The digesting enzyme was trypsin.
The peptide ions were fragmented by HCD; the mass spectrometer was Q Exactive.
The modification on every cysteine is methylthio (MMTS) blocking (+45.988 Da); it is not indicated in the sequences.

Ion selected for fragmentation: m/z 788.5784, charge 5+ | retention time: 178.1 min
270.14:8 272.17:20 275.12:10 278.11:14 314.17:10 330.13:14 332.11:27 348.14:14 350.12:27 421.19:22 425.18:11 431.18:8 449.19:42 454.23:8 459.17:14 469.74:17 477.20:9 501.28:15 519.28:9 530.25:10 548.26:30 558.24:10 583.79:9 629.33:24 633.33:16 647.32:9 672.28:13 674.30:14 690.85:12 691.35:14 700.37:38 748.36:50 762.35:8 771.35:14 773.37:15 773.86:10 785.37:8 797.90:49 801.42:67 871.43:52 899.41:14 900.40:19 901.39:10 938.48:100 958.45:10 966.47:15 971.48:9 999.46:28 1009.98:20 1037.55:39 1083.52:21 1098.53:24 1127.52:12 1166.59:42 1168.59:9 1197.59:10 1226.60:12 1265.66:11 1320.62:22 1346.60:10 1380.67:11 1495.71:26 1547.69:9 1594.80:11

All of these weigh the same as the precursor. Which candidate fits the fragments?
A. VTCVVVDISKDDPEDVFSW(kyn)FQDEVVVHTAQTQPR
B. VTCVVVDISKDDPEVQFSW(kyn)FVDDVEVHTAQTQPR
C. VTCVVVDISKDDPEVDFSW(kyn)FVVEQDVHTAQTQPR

B, namely VTCVVVDISKDDPEVQFSW(kyn)FVDDVEVHTAQTQPR. The b and y ions that match come to 16 for A, 30 for B and 16 for C.

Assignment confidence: 90%
Explained peaks: 938.48 is y8 | 801.42 is y7 | 871.43 is y15²⁺ | 748.36 is y13²⁺ | 797.90 is y14²⁺ | 1166.59 is y10 | 449.19 is b4 | 1037.55 is y9 | 700.37 is y6 | 548.26 is b5 | 332.11 is b3-H2O | 350.12 is b3 | 1495.71 is y13 | 629.33 is y5 | 1320.62 is b12 | 421.19 is a4 | 1083.52 is y18²⁺ | 1009.98 is y17²⁺ | 272.17 is y2 | 469.74 is y8²⁺ | 633.33 is y11²⁺ | 501.28 is y4 | 966.47 is y16²⁺ | 278.11 is int(SW(kyn)) | 348.14 is int(CVV) | 330.13 is int(VDD) | 459.17 is int(DDVE) | 691.35 is y12²⁺ iso1 | 690.85 is y12²⁺ | 425.18 is int(FSW(kyn)) | 1380.67 is y12 | 1265.66 is y11 | 1594.80 is y14 | 314.17 is int(VVD) | 530.25 is b5-H2O | 773.86 is b14²⁺ | 583.79 is y10²⁺ | 477.20 is int(FVDD) | 519.28 is y9²⁺ | 647.32 is b6 | 454.23 is int(PEVQ) | 762.35 is b7 | 431.18 is b4-H2O